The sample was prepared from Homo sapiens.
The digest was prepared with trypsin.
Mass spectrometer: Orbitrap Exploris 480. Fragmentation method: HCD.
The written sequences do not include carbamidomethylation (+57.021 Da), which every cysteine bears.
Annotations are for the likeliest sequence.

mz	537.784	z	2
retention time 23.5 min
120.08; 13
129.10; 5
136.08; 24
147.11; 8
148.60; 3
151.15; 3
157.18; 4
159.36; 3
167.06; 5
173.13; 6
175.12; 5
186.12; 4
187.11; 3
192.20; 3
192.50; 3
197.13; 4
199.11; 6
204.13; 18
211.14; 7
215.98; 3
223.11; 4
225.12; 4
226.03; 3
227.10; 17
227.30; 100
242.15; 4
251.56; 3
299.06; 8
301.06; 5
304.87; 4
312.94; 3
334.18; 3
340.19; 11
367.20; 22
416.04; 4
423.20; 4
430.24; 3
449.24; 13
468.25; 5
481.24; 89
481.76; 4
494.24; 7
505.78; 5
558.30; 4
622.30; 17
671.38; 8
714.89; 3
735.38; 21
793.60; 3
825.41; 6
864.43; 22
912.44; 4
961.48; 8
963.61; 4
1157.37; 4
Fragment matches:
mz,ion
175.12,y1
211.14,b2
340.19,b3
423.20,y3
430.24,y4-64
449.24,y8-64(2+)
468.25,internal PEIQ
481.24,y8(2+)
494.24,y4
505.78,parent-64(2+)
558.30,y5-64
622.30,y5
671.38,y6-64
735.38,y6
864.43,y7
961.48,y8
Best hit: IPEIQATM[+15.9949]R (confident)
Mods: oxidation on M8
Share of listed intensity explained: 41%
Bonds covered: 7 of 8
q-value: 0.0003
Protein: Charged multivesicular body protein 3 (CHMP3, Q9Y3E7)
Location: 120-128
Neutral mass: 1073.553 Da
Order not fixed by the main ion series: T7-M8